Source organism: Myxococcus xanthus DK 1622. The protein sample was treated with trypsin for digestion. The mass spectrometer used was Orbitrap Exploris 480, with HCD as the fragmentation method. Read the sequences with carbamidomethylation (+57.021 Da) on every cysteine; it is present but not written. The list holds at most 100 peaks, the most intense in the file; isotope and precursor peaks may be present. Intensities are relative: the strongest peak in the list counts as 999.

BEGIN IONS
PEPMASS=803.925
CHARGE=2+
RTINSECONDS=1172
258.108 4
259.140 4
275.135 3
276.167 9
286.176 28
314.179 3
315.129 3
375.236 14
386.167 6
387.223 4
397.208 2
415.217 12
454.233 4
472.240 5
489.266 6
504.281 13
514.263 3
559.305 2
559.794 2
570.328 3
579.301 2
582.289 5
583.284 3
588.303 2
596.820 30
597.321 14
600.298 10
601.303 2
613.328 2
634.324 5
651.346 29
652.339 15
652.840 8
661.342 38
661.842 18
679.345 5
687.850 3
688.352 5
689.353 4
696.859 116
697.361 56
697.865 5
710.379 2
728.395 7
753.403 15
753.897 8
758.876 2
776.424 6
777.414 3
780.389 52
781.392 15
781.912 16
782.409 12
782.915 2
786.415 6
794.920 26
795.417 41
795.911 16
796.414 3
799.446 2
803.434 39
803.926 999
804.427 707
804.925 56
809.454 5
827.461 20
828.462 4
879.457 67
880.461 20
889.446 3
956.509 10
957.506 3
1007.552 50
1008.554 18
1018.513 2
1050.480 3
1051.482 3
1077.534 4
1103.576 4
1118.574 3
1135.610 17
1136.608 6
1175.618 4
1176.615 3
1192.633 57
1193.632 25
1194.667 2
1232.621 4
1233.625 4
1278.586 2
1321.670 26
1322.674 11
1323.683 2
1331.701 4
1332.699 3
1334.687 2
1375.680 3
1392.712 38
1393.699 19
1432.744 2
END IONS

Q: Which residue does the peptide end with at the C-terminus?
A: Arginine, symbol R.

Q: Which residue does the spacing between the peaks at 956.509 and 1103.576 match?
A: Spacing 147.067 -> phenylalanine (F), residue mass 147.068.

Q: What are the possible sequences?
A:
#1 TLAEGQKVEFEVTR - 99%

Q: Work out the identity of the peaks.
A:
- internal AEG, 258.108
- y2-NH3, 259.140
- y2, 276.167
- b3, 286.176
- internal EGQ, 315.129
- y3, 375.236
- internal AEGQ, 386.167
- a4, 387.223
- b4-H2O, 397.208
- b4, 415.217
- b5-H2O, 454.233
- b5, 472.240
- y4, 504.281
- y9-H2O 2+, 559.305
- y9-NH3 2+, 559.794
- b6-H2O, 582.289
- y10-NH3 2+, 588.303
- y10 2+, 596.820
- y10 2+ isotope, 597.321
- b6, 600.298
- b6 isotope, 601.303
- y5-NH3, 634.324
- y5, 651.346
- y11-H2O 2+, 652.339
- y11-H2O 2+ isotope, 652.840
- y11 2+, 661.342
- y11 2+ isotope, 661.842
- y12-H2O 2+, 687.850
- y12-NH3 2+, 688.352
- y12 2+, 696.859
- y12 2+ isotope, 697.361
- y12 2+ 2nd isotope, 697.865
- b7-H2O, 710.379
- b7, 728.395
- y13 2+, 753.403
- y6, 780.389
- y6 isotope, 781.392
- p-H2O 2+, 794.920
- p-NH3 2+, 795.417
- p 2+, 803.926
- p 2+ isotope, 804.427
- p 2+ 2nd isotope, 804.925
- b8-H2O, 809.454
- b8, 827.461
- b8 isotope, 828.462
- y7, 879.457
- y7 isotope, 880.461
- b9, 956.509
- b9 isotope, 957.506
- y8, 1007.552
- y8 isotope, 1008.554
- b10, 1103.576
- y9-NH3, 1118.574
- y9, 1135.610
- y9 isotope, 1136.608
- y10, 1192.633
- y10 isotope, 1193.632
- b11, 1232.621
- b11 isotope, 1233.625
- y11, 1321.670
- y11 isotope, 1322.674
- y11 2nd isotope, 1323.683
- y12-NH3, 1375.680
- y12, 1392.712
- b13, 1432.744

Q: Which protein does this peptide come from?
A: Cold-shock protein CspE (cspE, Q1CZK1), residues 41 to 54.

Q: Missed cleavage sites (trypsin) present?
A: 1 skipped, after K7.

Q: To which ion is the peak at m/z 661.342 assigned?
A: The peak at m/z 661.342 is assigned to y11 2+, which represents the last 11 residues (EGQKVEFEVTR), charge 2+.

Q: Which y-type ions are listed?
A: y2, y3, y4, y5, y6, y7, y8, y9, y10, y11, y12 and y13.